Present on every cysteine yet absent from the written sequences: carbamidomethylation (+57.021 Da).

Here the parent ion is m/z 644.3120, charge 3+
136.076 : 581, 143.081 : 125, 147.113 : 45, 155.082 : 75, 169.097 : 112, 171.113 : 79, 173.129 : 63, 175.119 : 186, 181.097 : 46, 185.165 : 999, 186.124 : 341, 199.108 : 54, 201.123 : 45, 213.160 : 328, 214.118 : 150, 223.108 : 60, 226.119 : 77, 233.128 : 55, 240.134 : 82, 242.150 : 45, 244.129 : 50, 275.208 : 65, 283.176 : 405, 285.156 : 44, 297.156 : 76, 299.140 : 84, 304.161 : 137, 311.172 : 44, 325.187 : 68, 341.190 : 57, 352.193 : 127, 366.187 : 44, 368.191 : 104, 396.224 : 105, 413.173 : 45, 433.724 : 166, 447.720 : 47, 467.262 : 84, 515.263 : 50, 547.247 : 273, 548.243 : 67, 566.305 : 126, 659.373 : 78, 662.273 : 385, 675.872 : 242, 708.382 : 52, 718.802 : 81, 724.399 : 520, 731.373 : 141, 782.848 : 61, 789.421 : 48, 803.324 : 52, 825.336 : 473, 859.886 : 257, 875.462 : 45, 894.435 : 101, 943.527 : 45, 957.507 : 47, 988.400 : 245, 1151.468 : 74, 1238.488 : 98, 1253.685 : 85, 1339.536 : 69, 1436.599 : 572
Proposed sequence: LVPGKPTSYYYDNEER, 99%
Modified residues: none
Chemical formula: C87H127N21O29
Error: +1.7 ppm
Explained intensity: 62%
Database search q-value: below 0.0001
Species: Myxococcus xanthus
Measured neutral mass: 1929.914 Da
Assigned peaks:
136.076 : 581 [imm(Y)], 143.081 : 125 [?], 147.113 : 45 [?], 155.082 : 75 [internal PG], 169.097 : 112 [?], 171.113 : 79 [internal PT-CO], 173.129 : 63 [?], 175.119 : 186 [y1], 181.097 : 46 [internal PT-H2O], 185.165 : 999 [a2], 186.124 : 341 [internal GK], 199.108 : 54 [internal PT], 201.123 : 45 [?], 213.160 : 328 [b2], 214.118 : 150 [?], 223.108 : 60 [?], 226.119 : 77 [?], 233.128 : 55 [?], 240.134 : 82 [?], 242.150 : 45 [?], 244.129 : 50 [?], 275.208 : 65 [?], 283.176 : 405 [internal PGK], 285.156 : 44 [?], 297.156 : 76 [?], 299.140 : 84 [?], 304.161 : 137 [y2], 311.172 : 44 [?], 325.187 : 68 [?], 341.190 : 57 [?], 352.193 : 127 [?], 366.187 : 44 [?], 368.191 : 104 [?], 396.224 : 105 [?], 413.173 : 45 [y6²⁺], 433.724 : 166 [?], 447.720 : 47 [?], 467.262 : 84 [?], 515.263 : 50 [?], 547.247 : 273 [y4], 548.243 : 67 [?], 566.305 : 126 [?], 659.373 : 78 [?], 662.273 : 385 [y5], 675.872 : 242 [?], 708.382 : 52 [?], 718.802 : 81 [y11²⁺], 724.399 : 520 [?], 731.373 : 141 [?], 782.848 : 61 [y12²⁺], 789.421 : 48 [?], 803.324 : 52 [?], 825.336 : 473 [y6], 859.886 : 257 [y14²⁺], 875.462 : 45 [?], 894.435 : 101 [?], 943.527 : 45 [b9], 957.507 : 47 [?], 988.400 : 245 [y7], 1151.468 : 74 [y8], 1238.488 : 98 [y9], 1253.685 : 85 [?], 1339.536 : 69 [y10], 1436.599 : 572 [y11]
Likely co-fragmented peptide: AAAATVPPPAAAAAAAPATDKK (3+), giving 143.081 b2, 147.113 y1, 214.118 b3, 275.208 y2, 285.156 b4, 659.373 y6, 1253.685 y14

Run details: The sample was taken from Myxococcus xanthus DK 1622. Sample details: strain: DK1622 derivative. Protein cleavage by trypsin. The instrument used was Q Exactive.